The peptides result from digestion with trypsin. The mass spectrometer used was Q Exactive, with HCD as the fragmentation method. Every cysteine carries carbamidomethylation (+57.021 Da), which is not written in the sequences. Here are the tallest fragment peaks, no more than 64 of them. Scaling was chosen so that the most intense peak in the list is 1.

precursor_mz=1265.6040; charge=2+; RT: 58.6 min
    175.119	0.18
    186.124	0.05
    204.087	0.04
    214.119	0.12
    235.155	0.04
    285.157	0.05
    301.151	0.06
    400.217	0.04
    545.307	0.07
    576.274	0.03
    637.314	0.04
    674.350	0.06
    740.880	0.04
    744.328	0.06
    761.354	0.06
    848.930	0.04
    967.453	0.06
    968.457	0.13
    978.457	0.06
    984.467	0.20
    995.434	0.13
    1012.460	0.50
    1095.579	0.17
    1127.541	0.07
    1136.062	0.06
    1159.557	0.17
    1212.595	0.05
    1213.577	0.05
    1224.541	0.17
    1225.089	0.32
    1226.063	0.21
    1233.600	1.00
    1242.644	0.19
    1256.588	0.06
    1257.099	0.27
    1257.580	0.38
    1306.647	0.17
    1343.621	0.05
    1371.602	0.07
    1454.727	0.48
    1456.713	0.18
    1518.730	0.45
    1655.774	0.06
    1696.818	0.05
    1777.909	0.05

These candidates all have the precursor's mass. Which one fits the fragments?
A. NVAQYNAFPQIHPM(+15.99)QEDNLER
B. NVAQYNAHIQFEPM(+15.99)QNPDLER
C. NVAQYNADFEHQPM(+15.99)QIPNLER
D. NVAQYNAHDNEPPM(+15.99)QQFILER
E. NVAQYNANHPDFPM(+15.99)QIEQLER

E: NVAQYNANHPDFPM(+15.99)QIEQLER. Totals of matched b and y ions: 6 for A, 5 for B, 5 for C, 5 for D and 14 for E.

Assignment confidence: probable
Fragment assignments: 175.119: y(1), 545.307: y(4), 674.350: y(5), 1159.557: y(9), 1306.647: y(10), 1518.730: y(12), 1655.774: y(13), 214.119: b(2), 285.157: b(3), 576.274: b(5), 761.354: b(7), 1012.460: b(9), 1224.541: b(11), 1371.602: b(12), 400.217: y(3)-NH3, 1095.579: y(9)-CH4SO, 1242.644: y(10)-CH4SO, 1454.727: y(12)-CH4SO, 744.328: b(7)-NH3, 995.434: b(9)-NH3, 186.124: a(2), 984.467: a(9), 1343.621: a(12), 1233.600: parent-CH4SO²⁺, 1256.588: parent-H2O²⁺, 1257.099: parent-NH3²⁺